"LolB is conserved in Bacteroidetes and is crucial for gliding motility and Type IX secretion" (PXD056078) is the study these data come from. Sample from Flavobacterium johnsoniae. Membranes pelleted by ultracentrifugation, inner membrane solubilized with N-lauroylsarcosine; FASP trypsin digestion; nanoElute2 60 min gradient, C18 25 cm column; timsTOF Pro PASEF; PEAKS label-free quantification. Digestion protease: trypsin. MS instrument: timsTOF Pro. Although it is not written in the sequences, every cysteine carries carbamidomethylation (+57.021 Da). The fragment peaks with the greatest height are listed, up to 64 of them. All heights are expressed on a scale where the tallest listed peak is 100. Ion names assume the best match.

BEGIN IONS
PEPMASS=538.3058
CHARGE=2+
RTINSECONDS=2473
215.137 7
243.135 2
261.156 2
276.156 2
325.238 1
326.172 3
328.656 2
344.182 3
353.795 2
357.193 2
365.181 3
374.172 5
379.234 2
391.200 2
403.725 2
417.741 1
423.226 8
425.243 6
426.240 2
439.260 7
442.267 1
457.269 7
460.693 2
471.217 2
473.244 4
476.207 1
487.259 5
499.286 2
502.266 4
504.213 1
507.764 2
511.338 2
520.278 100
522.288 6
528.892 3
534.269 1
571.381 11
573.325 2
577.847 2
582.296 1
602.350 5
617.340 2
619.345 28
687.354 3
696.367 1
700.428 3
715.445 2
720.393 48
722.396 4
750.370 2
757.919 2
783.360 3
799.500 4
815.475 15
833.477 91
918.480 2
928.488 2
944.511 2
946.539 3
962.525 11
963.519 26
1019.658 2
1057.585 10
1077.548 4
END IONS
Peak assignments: 276.16 is y2 +EK | 423.23 is y3 +F | 520.28 is y4 +P | 619.35 is y5 +V | 720.39 is y6 +T | 833.48 is y7 +I | 962.53 is y8 +E | 243.14 is b2 +IE | 457.27 is b4 +IT | 502.27 is y4-H2O | 815.48 is y7-H2O | 944.51 is y8-H2O | 473.24 is y8-NH3++ | 439.26 is b4-H2O | 215.14 is a2 | 326.17 is int. EIT-H2O | 344.18 is int. EIT | 374.17 is int. PFE
Plausible peptides:
1. IEITVPFEK [secure, 99%]
Mods: none
Calculated mass: 1074.5961 Da
Mass error: +0.9 ppm
Share of listed intensity explained: 70%
Bonds covered: 7 of 8
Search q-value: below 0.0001
Species: Flavobacterium johnsoniae
Observed mass: 1074.597 Da